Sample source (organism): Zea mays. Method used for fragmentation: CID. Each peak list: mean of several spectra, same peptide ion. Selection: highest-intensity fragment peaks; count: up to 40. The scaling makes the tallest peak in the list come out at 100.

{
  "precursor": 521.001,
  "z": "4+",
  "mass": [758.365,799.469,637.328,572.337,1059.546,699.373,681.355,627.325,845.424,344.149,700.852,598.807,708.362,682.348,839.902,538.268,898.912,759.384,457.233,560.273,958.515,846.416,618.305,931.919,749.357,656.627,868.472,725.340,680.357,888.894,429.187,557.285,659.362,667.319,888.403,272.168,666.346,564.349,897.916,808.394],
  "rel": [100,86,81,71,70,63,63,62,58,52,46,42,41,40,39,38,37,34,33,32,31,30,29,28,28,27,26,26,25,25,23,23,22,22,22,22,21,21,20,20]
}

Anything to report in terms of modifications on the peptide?
Yes, list deamidation on N14.

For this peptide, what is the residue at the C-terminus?
Arginine, symbol R.

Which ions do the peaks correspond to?
272.168 y2, 560.273 y14+++, 598.807 y10++, 618.305 y11-H2O++, 627.325 y11++, 637.328 y5, 656.627 y17+++, 700.852 y12++, 708.362 y6, 749.357 y13-H2O++, 758.365 y13++, 839.902 y14++, 845.424 y7, 846.416 y7 M+1, 888.403 y15-H2O++, 888.894 y15-NH3++, 931.919 y16-H2O++, 958.515 y8, 1059.546 y9

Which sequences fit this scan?
LSSDYDFGHTLHAN[+0.9840]HLPR
How sure: confident, 99%

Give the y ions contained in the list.
y2, y5, y6, y7, y8, y9, y10, y11, y12, y13, y14 and y17.